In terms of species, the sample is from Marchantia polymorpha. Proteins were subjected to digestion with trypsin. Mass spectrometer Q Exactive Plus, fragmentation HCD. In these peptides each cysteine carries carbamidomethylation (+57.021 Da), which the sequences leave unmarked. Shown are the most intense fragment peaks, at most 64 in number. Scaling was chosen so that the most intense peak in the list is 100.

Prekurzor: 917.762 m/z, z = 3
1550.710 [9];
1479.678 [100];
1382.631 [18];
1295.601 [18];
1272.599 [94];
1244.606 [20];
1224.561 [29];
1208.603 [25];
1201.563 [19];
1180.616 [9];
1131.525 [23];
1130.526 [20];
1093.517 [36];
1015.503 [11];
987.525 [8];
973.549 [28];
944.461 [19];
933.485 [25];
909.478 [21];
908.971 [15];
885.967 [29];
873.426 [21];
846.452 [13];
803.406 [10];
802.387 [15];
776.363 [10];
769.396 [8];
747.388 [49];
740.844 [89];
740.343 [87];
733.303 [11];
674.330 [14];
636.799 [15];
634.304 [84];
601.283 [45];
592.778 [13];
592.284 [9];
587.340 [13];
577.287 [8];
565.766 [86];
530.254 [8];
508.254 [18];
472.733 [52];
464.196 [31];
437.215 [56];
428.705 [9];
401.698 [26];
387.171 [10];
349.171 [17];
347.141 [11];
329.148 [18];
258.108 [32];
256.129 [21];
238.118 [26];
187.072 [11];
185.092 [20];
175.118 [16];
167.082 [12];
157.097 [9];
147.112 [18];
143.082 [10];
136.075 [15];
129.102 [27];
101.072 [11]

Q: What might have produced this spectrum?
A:
1. LRGEAM[Oxidation]QAAADAAPSAMCSVIGLDSDK (99%)

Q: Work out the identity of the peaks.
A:
y1 +K: 147.112
y3 +SD: 349.171
y4 +D: 464.196
y5 +L: 577.287
y6 +G: 634.304
y7 +I: 747.388
y8 +V: 846.452
y9 +S: 933.485
y10 +C: 1093.517
y11 +M: 1224.561
y12 +A: 1295.601
y13 +S: 1382.631
y14 +P: 1479.678
y14²⁺: 740.343
y15 +A: 1550.710
b6: 674.330
b7 +Q: 802.387
b7²⁺: 401.698
b8 +A: 873.426
b8²⁺: 437.215
b9 +A: 944.461
b9²⁺: 472.733
b10 +A: 1015.503
b10²⁺: 508.254
b11 +D: 1130.526
b11²⁺: 565.766
b12 +A: 1201.563
b12²⁺: 601.283
b13 +A: 1272.599
b13²⁺: 636.799
y1-H2O: 129.102
b8-NH3²⁺: 428.705
b12-H2O²⁺: 592.284
b12-NH3²⁺: 592.778
b13-CH4SO: 1208.603
a13: 1244.606
int. AA: 143.082
int. PS-CO: 157.097
int. PS-H2O: 167.082
int. PS: 185.092
int. GE: 187.072
int. APS-H2O: 238.118
int. APS: 256.129
int. GEA: 258.108
int. AM[Oxidation]Q: 347.141
int. PSAM: 387.171
imm. Q: 101.072
y14²⁺ isotope: 740.844
b11 isotope: 1131.525